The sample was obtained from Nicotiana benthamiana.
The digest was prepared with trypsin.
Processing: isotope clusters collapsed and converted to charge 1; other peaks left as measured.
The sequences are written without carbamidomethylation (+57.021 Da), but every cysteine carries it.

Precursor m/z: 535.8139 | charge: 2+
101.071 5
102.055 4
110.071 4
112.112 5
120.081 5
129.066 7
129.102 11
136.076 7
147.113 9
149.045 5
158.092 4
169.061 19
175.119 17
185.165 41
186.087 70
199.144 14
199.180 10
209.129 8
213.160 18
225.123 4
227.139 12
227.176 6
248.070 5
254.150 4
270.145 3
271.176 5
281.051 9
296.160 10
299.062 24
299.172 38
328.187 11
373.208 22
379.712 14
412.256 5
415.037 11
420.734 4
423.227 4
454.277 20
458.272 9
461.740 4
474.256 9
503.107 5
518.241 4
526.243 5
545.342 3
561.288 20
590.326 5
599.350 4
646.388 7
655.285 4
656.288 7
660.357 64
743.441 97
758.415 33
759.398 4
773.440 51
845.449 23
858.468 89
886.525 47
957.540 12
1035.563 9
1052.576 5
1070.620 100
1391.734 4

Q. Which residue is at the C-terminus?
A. Residue: arginine (R).

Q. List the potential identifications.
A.
- LVDPTKIER	98%

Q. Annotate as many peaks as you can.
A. Imm-E (102.055); y1-NH3 (158.092); y1 (175.119); a2 (185.165); b2 (213.160); b3 (328.187); y7-H2O^2+ (420.734); y4 (545.342); y5 (646.388); y6 (743.441); y7 (858.468); y8 (957.540); precursor (1070.620)

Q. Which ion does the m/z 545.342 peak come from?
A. Ion y4 is the peak at m/z 545.342: the last 4 residues (KIER), charge 1+.

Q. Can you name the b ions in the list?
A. b2 and b3.

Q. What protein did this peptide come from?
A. Protein argonaute 4-like (LOC104233311, A0A1U7X5P4, Nicotiana sylvestris), residues 482 to 490 (not unique: other genes encoding it, 4).

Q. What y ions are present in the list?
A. y1, y4, y5, y6, y7 and y8.